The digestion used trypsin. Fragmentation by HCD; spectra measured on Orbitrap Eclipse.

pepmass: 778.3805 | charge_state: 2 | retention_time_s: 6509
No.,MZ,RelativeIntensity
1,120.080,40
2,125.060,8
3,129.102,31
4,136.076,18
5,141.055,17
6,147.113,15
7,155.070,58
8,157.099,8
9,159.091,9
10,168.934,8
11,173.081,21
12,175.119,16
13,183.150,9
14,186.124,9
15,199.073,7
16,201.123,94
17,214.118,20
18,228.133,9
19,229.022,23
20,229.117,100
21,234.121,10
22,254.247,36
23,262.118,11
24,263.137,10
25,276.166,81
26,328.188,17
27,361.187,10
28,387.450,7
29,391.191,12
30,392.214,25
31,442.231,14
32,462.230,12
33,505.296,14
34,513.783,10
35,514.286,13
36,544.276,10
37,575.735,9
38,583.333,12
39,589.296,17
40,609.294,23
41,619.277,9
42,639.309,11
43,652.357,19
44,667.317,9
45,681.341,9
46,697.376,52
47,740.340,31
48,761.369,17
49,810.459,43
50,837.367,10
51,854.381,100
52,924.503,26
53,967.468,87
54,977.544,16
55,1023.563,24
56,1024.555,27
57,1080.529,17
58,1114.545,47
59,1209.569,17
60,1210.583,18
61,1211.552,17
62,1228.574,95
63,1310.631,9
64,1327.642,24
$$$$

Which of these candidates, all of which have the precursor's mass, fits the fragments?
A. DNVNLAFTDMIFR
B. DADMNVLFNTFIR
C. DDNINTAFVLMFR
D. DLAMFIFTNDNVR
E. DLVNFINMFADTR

The answer is DLVNFINMFADTR, option E. Matched b and y ions: 2 for A, 2 for B, 1 for C, 3 for D and 15 for E.

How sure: 0.99
Explained peaks: y(1)+ 175.119 | y(2)+ 276.166 | y(3)+ 391.191 | y(4)+ 462.230 | y(5)+ 609.294 | y(6)+ 740.340 | y(7)+ 854.381 | y(8)+ 967.468 | y(9)+ 1114.545 | y(10)+ 1228.574 | y(11)+ 1327.642 | b(2)+ 229.117 | b(3)+ 328.188 | b(4)+ 442.231 | b(5)+ 589.296 | y(7)-NH3+ 837.367 | y(10)-H2O+ 1210.583 | y(10)-NH3+ 1211.552 | y(11)-NH3+ 1310.631 | a(2)+ 201.123 | int. VN-CO 186.124 | int. VN 214.118 | int. IN 228.133 | int. NF-CO 234.121 | int. NF 262.118 | int. VNF 361.187 | imm. F 120.080